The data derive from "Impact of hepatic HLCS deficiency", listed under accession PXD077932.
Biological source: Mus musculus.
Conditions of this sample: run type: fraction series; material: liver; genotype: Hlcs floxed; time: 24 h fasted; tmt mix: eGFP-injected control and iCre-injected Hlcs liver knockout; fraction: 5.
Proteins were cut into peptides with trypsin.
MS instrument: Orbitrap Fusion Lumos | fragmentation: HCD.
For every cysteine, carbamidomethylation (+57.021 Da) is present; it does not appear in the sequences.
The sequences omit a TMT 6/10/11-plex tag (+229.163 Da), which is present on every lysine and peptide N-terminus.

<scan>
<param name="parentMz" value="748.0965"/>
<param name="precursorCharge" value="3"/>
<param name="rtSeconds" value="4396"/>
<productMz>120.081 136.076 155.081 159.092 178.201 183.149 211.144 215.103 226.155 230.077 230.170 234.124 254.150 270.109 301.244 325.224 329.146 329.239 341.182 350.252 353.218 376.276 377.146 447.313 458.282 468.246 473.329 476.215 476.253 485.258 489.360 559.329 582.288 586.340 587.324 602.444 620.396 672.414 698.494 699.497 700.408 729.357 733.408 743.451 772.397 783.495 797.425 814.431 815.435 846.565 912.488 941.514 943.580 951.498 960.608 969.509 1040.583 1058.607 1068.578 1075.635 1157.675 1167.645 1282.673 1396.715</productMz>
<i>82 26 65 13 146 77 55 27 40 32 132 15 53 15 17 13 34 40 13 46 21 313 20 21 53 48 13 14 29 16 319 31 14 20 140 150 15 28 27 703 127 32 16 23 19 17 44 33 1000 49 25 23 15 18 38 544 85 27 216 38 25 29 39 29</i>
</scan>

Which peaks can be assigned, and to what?
376.276: y1 +K | 489.360: y2 +L | 602.444: y3 +L | 699.497: y4 +P | 350.252: y4++ | 846.565: y5 +F | 960.608: y6 +N | 1075.635: y7 +D | 329.239: b1 +V | 458.282: b2 +E | 587.324: b3 +E | 700.408: b4 +L | 815.435: b5 +D | 912.488: b6 +P | 969.509: b7 +G | 1068.578: b8 +V | 1167.645: b9 +V | 1282.673: b10 +D | 1396.715: b11 +N | 943.580: y6-NH3 | 1058.607: y7-NH3 | 1157.675: y8-NH3 | 797.425: b5-H2O | 951.498: b7-H2O | 301.244: a1 | 559.329: a3 | 672.414: a4 | 941.514: a7 | 1040.583: a8 | 155.081: PG internal | 183.149: PL-CO internal | 211.144: PL internal | 215.103: VD internal | 230.077: DN internal | 254.150: PGV internal | 270.109: DPG internal | 329.146: VDN internal | 353.218: PGVV internal | 377.146: DNF internal | 468.246: PGVVD internal | 476.215: VDNF internal | 582.288: PGVVDN internal | 120.081: Imm-F | 230.170: tag ion

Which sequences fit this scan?
VEELDPGVVDNFPLLK
Confidence: very strong

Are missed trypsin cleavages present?
Count: 0.

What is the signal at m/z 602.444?
mz=602.444; ion=y3; description=the last 3 residues (LLK), charge 1+

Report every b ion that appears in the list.
b1, b2, b3, b4, b5, b6, b7, b8, b9, b10 and b11.

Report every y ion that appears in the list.
y1, y2, y3, y4, y5, y6 and y7.